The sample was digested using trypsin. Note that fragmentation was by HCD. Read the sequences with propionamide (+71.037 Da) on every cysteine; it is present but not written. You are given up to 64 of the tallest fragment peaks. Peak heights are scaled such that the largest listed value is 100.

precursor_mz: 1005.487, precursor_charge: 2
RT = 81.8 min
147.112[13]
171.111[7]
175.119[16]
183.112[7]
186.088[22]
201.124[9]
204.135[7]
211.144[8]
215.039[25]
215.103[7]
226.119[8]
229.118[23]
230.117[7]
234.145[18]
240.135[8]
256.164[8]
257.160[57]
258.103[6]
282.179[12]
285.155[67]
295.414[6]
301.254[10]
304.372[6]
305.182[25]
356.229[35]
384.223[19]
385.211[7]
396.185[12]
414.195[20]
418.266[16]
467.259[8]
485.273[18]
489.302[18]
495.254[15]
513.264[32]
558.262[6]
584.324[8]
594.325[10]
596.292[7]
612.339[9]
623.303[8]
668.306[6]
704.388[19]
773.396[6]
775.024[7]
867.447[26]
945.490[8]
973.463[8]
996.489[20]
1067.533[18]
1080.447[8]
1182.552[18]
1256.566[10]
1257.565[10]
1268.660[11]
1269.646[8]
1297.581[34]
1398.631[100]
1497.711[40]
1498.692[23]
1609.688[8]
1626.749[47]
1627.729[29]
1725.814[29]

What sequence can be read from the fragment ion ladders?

Since the precursor at m/z 1005.487 has charge 2+, its neutral mass is 2008.959 Da.

Reading the y ions from the C-terminus, with water plus a proton (19.018) as the start:
y1 147.112: +128.094 = K
y2 234.145: +87.033 = S
y3 305.182: +71.037 = A
y4 418.266: +113.084 = L/I
y5 489.302: +71.036 = A
y7 704.388: +215.086 = a gap, perhaps N + T, or Q + S
y8 867.447: +163.059 = Y
y9 996.489: +129.042 = E
y10 1067.533: +71.044 = A
y11 1182.552: +115.019 = D
y12 1297.581: +115.029 = D
y13 1398.631: +101.050 = T
y14 1497.711: +99.080 = V
y15 1626.749: +129.038 = E
y16 1725.814: +99.065 = V
MH+ - last y ion: 284.15 = a gap, perhaps Q + R

b ions read from the N-terminal end; the starting point is a proton (1.007):
b? 186.088: +185.081 = a gap, perhaps A + N, or G + Q
b? 285.155: +99.067 = V
b? 384.223: +99.068 = V
b? 513.264: +129.041 = E
b? 612.339: +99.075 = V

Combined: <gap 185.081>VVEVTDDAEY<gap 215.086>ALASK. These steps give only the mass of each gap. L is written for L/I.

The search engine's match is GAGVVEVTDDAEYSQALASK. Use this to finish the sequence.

GAG weighs 185.080, for the gap of 185.081.
SQ weighs 215.091, for the gap of 215.086.
Calculated mass 2008.959 Da; observed 2008.959 Da.

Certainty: 0.99
Peak annotations: y_13 1398.631 | b_4 285.155 | a_4 257.160 | y_15 1626.749 | y_14 1497.711 | a_5 356.229 | y_12 1297.581 | b_6 513.264 | y_16 1725.814 | y_8 867.447 | y_3 305.182 | internal VE 229.118 | b_3 186.088 | y_9 996.489 | y_7 704.388 | b_5 384.223 | y_2 234.145 | y_10 1067.533 | a_6 485.273 | y_5 489.302 | y_11 1182.552 | y_4 418.266 | b_6-H2O 495.254 | y_1 147.112 | b_7-H2O 594.325 | b_7 612.339 | internal VT 201.124 | internal GVV 256.164 | internal VT-H2O 183.112